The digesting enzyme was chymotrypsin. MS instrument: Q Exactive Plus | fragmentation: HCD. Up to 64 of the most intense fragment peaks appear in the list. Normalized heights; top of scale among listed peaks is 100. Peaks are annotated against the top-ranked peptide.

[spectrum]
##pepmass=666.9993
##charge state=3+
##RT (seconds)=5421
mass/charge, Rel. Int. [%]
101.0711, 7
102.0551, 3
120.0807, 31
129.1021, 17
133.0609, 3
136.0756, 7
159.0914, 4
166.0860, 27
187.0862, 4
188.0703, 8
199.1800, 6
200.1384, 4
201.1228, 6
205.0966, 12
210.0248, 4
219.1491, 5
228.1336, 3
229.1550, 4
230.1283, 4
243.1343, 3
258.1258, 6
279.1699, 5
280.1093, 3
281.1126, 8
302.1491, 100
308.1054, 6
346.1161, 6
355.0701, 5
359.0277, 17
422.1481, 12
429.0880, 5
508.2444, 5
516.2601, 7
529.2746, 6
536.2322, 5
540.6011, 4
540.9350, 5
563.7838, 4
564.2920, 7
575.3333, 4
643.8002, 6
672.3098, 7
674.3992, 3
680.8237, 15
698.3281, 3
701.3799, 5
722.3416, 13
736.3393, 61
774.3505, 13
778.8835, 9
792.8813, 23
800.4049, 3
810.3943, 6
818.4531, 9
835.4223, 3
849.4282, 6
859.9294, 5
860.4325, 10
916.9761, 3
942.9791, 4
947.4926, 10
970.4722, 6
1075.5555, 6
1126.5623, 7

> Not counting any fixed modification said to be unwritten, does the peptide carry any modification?
The answer is yes: carbamidomethylation on C11.

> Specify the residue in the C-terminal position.
Tryptophan [W].

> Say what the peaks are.
y1 205.0966
y2 302.1491
b6 774.3505
b8 970.4722
b10 1126.5623
b10^2+ 563.7838
b11^2+ 643.8002
b12^2+ 672.3098
b13^2+ 736.3393
b14^2+ 792.8813
b15^2+ 849.4282
y1-H2O 187.0862
C(+57.02)GQ internal 346.1161
Q immonium 101.0711
E immonium 102.0551
Y immonium 136.0756
W immonium 159.0914

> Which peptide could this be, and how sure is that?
{"SYTRHEPVGVC(+57.02)GQIIPW": "confident"}